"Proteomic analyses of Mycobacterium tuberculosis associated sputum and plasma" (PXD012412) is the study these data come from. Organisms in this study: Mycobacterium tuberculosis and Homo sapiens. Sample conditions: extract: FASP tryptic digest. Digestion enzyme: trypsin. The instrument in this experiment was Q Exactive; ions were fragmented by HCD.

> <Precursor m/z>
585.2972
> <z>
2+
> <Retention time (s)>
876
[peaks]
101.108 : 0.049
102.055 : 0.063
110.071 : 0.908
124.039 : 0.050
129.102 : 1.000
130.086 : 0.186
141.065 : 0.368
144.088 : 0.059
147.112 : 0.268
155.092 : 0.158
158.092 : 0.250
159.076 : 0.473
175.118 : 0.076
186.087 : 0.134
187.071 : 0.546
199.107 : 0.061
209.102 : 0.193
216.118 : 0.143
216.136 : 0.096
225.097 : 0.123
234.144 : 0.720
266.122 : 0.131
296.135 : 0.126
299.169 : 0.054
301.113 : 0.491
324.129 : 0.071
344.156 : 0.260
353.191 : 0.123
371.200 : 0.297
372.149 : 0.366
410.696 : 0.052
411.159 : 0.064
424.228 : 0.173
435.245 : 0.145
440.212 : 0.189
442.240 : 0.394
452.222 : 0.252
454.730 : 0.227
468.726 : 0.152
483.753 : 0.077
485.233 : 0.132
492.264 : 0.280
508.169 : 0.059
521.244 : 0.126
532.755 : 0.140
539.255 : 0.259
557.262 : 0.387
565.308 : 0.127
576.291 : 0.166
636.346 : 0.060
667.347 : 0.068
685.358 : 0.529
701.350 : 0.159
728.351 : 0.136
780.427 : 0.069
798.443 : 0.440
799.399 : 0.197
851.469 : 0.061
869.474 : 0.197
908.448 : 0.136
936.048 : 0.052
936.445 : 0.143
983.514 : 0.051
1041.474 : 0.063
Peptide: GENALKDAHSK
Estimated confidence: 0.99
PTMs: none
Mass error: -3.2 ppm
Intensity explained: 83%
Bond coverage: 9 of 10
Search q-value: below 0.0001
Protein: Keratin, type II cytoskeletal 4 (KRT4, P19013)
Observed mass: 1168.580 Da
Order taken from the database: G1-E2
What each peak is: y1-H2O = 129.102 | H immonium = 110.071 | y2 = 234.144 | b2 = 187.071 | y6 = 685.358 | b3 = 301.113 | a2 = 159.076 | y7 = 798.443 | y4 = 442.240 | y5 = 557.262 | b4 = 372.149 | y3 = 371.200 | y9^2+ = 492.264 | y1 = 147.112 | a4 = 344.156 | y5-H2O = 539.255 | int KDAH = 452.222 | int NA-CO = 158.092 | b8 = 799.399 | y8 = 869.474 | int AH = 209.102 | y1-NH3 = 130.086 | y4-H2O = 424.228 | parent-H2O^2+ = 576.291 | b9^2+ = 468.726 | y8^2+ = 435.245 | b9 = 936.445 | b7 = 728.351 | a9 = 908.448 | int NA = 186.087 | b5 = 485.233 | int AHS = 296.135 | y3-H2O = 353.191 | int HS = 225.097 | y2-H2O = 216.136 | y9-NH3^2+ = 483.753 | int DAH = 324.129 | y7-H2O = 780.427 | y6-H2O = 667.347 | int DAHS = 411.159 | E immonium = 102.055 | y8-H2O = 851.469 | int NAL = 299.169 | y9 = 983.514 | K immonium = 101.108